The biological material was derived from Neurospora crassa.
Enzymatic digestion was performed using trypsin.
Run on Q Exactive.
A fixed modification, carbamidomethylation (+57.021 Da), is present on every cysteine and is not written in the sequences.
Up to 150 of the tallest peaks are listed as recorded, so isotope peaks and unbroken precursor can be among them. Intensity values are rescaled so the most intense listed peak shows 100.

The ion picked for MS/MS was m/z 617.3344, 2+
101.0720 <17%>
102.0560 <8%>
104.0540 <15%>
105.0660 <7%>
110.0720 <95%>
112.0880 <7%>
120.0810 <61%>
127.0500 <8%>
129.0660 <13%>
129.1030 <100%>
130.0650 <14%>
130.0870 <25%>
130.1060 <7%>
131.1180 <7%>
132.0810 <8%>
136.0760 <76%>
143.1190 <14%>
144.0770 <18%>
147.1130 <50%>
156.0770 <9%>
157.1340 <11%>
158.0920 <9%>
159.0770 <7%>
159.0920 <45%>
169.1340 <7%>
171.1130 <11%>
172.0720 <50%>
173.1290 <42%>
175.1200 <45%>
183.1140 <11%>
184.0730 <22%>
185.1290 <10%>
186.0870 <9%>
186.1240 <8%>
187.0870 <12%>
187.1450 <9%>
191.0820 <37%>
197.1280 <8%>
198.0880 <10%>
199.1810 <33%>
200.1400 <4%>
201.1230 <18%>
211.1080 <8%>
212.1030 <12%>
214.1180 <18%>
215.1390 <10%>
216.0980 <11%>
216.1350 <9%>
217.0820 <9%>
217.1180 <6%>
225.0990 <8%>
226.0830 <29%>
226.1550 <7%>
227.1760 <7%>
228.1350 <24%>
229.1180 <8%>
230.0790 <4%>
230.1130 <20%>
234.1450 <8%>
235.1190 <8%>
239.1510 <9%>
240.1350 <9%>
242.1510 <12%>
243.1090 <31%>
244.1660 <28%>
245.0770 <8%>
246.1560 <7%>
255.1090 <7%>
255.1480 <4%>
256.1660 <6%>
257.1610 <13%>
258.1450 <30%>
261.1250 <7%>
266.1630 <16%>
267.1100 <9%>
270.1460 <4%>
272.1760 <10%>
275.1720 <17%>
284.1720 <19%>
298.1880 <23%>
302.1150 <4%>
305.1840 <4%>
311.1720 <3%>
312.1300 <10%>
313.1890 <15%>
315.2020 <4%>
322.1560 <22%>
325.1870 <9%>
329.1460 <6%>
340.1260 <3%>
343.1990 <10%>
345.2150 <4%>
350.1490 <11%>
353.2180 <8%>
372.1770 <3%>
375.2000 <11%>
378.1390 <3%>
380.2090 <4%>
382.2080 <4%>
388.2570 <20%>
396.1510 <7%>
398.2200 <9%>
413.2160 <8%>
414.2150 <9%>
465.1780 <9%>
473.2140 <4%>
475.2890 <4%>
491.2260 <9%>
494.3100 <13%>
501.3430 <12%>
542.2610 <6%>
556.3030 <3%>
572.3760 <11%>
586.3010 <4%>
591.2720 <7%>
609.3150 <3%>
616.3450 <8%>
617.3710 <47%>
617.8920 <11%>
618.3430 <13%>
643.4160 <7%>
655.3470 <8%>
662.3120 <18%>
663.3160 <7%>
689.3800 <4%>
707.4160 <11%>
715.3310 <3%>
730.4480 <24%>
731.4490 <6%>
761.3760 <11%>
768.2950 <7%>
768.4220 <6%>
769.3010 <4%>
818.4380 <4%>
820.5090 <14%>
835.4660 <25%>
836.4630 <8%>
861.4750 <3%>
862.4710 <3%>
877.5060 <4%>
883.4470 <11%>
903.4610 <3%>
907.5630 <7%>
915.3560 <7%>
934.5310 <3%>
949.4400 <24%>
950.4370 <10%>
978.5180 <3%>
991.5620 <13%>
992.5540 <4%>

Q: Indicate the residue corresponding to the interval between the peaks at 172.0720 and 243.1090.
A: Spacing 71.0370 -> alanine (A), residue mass 71.0371.

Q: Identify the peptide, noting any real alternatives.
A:
1. NGAGGFSAALLQK, 99%

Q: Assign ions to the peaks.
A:
147.1130	y1+
275.1720	y2+
388.2570	y3+
501.3430	y4+
572.3760	y5+
643.4160	y6+
730.4480	y7+
934.5310	y9+
991.5620	y10+
172.0720	b2+
243.1090	b3+
129.1030	y1-H2O+
130.0870	y1-NH3+
257.1610	y2-H2O+
258.1450	y2-NH3+
225.0990	b3-H2O+
226.0830	b3-NH3+
340.1260	b5-NH3+
144.0770	a2+
186.0870	int GAG
212.1030	int SAA-H2O
230.1130	int SAA
256.1660	int AAL
343.1990	int SAAL
101.0720	immonium Q
120.0810	immonium F
130.1060	y1-H2O+ isotope
731.4490	y7+ isotope

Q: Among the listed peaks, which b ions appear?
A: b2 and b3.